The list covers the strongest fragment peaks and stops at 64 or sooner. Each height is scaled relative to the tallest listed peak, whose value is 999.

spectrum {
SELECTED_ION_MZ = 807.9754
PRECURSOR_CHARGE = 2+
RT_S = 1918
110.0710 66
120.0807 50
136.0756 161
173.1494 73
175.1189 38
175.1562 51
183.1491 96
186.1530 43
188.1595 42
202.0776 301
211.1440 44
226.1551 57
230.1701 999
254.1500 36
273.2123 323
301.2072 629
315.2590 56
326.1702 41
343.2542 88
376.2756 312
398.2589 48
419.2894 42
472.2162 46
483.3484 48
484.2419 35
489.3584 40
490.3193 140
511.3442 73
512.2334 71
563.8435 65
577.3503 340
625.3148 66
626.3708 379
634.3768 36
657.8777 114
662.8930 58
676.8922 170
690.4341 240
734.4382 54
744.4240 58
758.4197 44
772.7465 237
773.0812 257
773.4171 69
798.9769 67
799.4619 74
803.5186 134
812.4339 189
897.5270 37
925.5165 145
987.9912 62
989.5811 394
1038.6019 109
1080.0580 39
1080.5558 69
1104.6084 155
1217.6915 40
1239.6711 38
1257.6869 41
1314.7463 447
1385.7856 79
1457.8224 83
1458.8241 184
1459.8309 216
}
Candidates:
- [TMT6plex]-APIN[Deamidated]GEIISNK[TMT6plex] | confident
PTMs: a TMT 6/10/11-plex tag on the N-terminus, deamidation on N4 and a TMT 6/10/11-plex tag on K11 | Chemical formula: C66[13C]8H125N15[15N]2O22 | Theoretical neutral mass: 1613.9394 Da | Mass error: -2.0 ppm | Intensity explained: 66% | Bond coverage: 9 of 10
Matched peaks: y1 (376.2756); y2 (490.3193); y3 (577.3503); y4 (690.4341); y5 (803.5186); y7 (989.5811); y8 (1104.6084); y9 (1217.6915); y10 (1314.7463); y10++ (657.8777); b1 (301.2072); b2 (398.2589); b3 (511.3442); b4 (626.3708); b6 (812.4339); b7 (925.5165); b8 (1038.6019); b10 (1239.6711); a1 (273.2123); a3 (483.3484); a7 (897.5270); p-H2O++ (798.9769); p-NH3++ (799.4619); PI-CO internal (183.1491); PI internal (211.1440); PIN[Deamidated] internal (326.1702); PIN[Deamidated]GE internal (512.2334); PIN[Deamidated]GEI internal (625.3148); whole tag (230.1701)

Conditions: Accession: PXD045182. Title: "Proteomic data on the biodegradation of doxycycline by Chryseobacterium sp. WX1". The material is from Chryseobacterium sp. P567. Sample conditions: strain: WX1; material: cells; time: 24 h; medium: doxycycline degradation medium. Cleaved with trypsin. Data were collected with HCD fragmentation on Orbitrap Exploris 480.